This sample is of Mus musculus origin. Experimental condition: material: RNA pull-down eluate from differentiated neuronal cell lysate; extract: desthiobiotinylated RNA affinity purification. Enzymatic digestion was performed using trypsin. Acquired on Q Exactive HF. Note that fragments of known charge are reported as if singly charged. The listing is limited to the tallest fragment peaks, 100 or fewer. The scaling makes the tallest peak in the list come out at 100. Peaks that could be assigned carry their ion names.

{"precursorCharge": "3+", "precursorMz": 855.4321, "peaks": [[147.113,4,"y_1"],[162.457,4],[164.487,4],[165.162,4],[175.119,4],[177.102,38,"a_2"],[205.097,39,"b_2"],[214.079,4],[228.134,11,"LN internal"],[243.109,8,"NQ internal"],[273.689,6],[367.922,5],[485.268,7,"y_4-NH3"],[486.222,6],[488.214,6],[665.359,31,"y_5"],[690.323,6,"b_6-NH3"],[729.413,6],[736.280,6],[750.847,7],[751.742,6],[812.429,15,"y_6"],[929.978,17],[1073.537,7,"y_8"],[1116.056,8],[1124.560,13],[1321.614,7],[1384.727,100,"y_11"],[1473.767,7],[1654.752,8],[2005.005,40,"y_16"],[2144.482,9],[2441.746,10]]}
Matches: {"GFLNQFTEDKPTLNFFYQQVK": "high, 90%"}
Modified residues: none
Molecular formula: C121H174N28O34
Calculated mass: 2563.2747 Da
Matched intensity: 68%
Cleavages seen: 7 of 20
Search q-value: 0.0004
Source protein: Focal adhesion kinase 1 (Ptk2, P34152)
Protein's organism: Mus musculus
Observed mass: 2563.274 Da